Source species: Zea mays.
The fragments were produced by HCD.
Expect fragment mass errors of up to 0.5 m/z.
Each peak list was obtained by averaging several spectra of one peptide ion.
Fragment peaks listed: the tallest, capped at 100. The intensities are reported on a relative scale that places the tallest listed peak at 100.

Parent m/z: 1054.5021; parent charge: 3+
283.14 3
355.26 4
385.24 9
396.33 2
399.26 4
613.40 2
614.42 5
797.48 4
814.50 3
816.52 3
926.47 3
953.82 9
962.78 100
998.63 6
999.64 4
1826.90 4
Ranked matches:
#1 DVGILAMDIYFPPSC(+57.02)VQQEALEAHDGASK	0.60
Peak assignments:
y6	614.42
y8 +EA	814.50
y10 +AL	998.63
y17	1826.90
y18 2+ +P	962.78
y25 3+	926.47
b4	385.24
y18-H2O 2+ or b17 2+	953.82
y10 13C	999.64